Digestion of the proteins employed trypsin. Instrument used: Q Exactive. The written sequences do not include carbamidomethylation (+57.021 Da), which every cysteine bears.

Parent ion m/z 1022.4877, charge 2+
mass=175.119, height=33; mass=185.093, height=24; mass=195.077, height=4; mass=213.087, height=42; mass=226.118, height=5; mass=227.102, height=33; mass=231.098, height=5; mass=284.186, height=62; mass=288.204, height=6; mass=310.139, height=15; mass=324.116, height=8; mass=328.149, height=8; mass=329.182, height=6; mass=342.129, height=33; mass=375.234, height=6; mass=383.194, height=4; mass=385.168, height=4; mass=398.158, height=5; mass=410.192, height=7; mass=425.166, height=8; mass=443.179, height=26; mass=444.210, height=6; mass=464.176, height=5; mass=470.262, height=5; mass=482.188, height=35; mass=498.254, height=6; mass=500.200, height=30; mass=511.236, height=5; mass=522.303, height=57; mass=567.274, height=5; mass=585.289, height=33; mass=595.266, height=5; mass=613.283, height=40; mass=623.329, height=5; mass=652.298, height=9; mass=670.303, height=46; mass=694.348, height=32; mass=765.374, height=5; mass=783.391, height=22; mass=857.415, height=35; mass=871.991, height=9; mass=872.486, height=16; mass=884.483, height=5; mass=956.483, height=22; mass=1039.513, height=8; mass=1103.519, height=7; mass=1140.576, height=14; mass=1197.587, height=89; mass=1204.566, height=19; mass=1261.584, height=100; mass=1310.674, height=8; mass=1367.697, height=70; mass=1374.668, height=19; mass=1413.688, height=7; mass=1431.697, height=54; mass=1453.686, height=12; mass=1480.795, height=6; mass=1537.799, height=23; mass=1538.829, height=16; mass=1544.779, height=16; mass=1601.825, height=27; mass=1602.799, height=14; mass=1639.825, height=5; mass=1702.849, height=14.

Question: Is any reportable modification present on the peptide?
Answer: Yes. The peptide carries the following: oxidation on M11.

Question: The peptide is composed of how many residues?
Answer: It has 19 residues.

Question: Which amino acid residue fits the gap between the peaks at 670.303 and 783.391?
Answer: They sit 113.088 apart, and that matches leucine or isoleucine (L/I) (residue mass 113.084).

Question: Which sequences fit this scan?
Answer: DPETGLGIGTM(ox)VYGDFSIR (confident)

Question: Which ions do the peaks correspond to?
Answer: 175.119 (y1) | 185.093 (a2) | 195.077 (b2-H2O) | 213.087 (b2) | 227.102 (internal PE) | 231.098 (internal ET) | 288.204 (y2) | 310.139 (internal PET-H2O) | 324.116 (b3-H2O) | 328.149 (internal PET) | 329.182 (internal TGLG) | 342.129 (b3) | 375.234 (y3) | 425.166 (b4-H2O) | 443.179 (b4) | 482.188 (b5-H2O) | 498.254 (internal PETGL) | 500.200 (b5) | 522.303 (y4) | 585.289 (a6) | 595.266 (b6-H2O) | 613.283 (b6) | 652.298 (b7-H2O) | 670.303 (b7) | 694.348 (y6) | 765.374 (b8-H2O) | 783.391 (b8) | 857.415 (y7) | 956.483 (y8) | 1103.519 (y9) | 1140.576 (y10-CH4SO) | 1197.587 (y11-CH4SO) | 1204.566 (y10) | 1261.584 (y11) | 1310.674 (y12-CH4SO) | 1367.697 (y13-CH4SO) | 1374.668 (y12) | 1413.688 (y13-H2O) | 1431.697 (y13) | 1537.799 (y15-CH4SO) | 1544.779 (y14) | 1702.849 (y16)

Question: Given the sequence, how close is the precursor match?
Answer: m/z calculated: 1022.4882. Resulting error: -0.5 ppm.

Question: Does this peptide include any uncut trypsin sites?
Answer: No.

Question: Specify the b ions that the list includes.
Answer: b2, b3, b4, b5, b6, b7 and b8.

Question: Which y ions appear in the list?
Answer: y1, y2, y3, y4, y6, y7, y8, y9, y10, y11, y12, y13, y14 and y16.